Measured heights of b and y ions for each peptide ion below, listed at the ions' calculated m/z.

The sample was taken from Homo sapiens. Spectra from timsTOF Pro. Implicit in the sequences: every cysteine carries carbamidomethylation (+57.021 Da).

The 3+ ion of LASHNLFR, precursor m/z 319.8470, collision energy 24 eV
#1 343.690 999 y5++
#2 387.206 484 y6++
#3 435.271 545 y3
#4 549.314 337 y4
#5 686.373 368 y5

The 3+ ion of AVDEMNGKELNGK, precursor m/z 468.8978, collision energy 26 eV
#1 431.261 999 y4
#2 495.755 664 y9++
#3 560.277 564 y10++
#4 560.304 376 y5
#5 617.790 805 y11++
#6 688.399 247 y6
#7 745.420 429 y7
#8 859.463 141 y8
#9 990.504 335 y9

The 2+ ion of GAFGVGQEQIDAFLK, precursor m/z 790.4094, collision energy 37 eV
#1 260.197 527 y2
#2 276.134 497 b3
#3 333.156 363 b4
#4 407.265 381 y3
#5 432.224 424 b5
#6 478.302 436 y4
#7 489.246 394 b6
#8 593.329 539 y5
#9 617.304 478 b7
#10 706.413 212 y6
#11 746.347 345 b8
#12 834.472 418 y7
#13 874.405 151 b9
#14 963.515 363 y8
#15 987.489 339 b10
#16 1091.573 279 y9
#17 1102.516 145 b11
#18 1148.595 999 y10
#19 1173.553 133 b12
#20 1247.663 170 y11
#21 1304.684 285 y12
#22 1320.622 260 b13

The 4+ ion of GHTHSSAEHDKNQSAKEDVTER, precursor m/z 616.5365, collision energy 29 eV
#1 405.209 733 y3
#2 438.725 999 y7++
#3 504.278 708 y4
#4 607.258 466 b6
#5 619.305 491 y5
#6 678.295 874 b7
#7 748.347 558 y6
#8 807.338 649 b8
#9 876.442 333 y7
#10 893.422 691 y15++
#11 928.940 475 y16++
#12 1015.972 350 y18++
#13 1084.502 433 y19++
#14 1162.570 333 y10

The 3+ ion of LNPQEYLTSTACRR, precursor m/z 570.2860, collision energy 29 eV
#1 331.220 460 y2
#2 375.687 585 y6++
#3 426.211 364 y7++
#4 482.753 389 y8++
#5 562.288 372 y4
#6 564.285 999 y9++
#7 628.806 669 y10++
#8 663.336 125 y5
#9 692.836 401 y11++
#10 741.362 899 y12++
#11 798.383 234 y13++
#12 851.415 201 y7
#13 964.499 259 y8

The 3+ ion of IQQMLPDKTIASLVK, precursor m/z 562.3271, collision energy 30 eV
#1 242.150 999 b2
#2 246.181 654 y2
#3 259.171 284 y5++
#4 370.208 234 b3
#5 430.284 845 y8++
#6 446.297 265 y4
#7 501.249 296 b4
#8 517.334 308 y5
#9 536.324 530 y10++
#10 592.866 493 y11++
#11 614.333 376 b5
#12 630.419 308 y6
#13 722.416 629 y13++
#14 731.466 684 y7
#15 769.934 197 b14++
#16 786.445 623 y14++
#17 974.588 475 y9
#18 1055.555 351 b9
#19 1071.641 321 y10
#20 1326.709 68 b12